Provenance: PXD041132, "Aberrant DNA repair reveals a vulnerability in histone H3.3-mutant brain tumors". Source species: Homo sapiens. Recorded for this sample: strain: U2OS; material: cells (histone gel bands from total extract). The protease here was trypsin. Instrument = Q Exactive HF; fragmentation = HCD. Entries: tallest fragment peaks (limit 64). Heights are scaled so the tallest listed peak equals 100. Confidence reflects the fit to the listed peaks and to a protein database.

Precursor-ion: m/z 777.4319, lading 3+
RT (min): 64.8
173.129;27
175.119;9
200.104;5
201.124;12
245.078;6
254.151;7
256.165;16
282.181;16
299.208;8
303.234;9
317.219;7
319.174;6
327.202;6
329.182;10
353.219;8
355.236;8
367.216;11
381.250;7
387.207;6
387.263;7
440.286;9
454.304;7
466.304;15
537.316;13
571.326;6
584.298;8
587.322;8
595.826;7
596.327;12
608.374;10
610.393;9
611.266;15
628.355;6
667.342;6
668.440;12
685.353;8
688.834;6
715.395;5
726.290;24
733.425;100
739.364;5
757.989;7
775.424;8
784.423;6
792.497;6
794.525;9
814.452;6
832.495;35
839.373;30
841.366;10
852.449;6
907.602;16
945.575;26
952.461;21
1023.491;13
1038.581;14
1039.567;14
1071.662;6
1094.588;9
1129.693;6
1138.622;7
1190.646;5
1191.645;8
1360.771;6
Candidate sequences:
#1 SIQADGLVWGSSK(+56.03)LVPVGYGIK, 0.40
Fragment matches:
733.425	y7
832.495	y8
173.129	a2
945.575	y9
201.124	b2
367.216	y7(2+)
329.182	b3
299.208	y3-H2O
587.322	internal PVGYGI
685.353	b7
353.219	internal VPVG
317.219	y3
254.151	internal PVG
784.423	b8
1129.693	y10
667.342	b7-H2O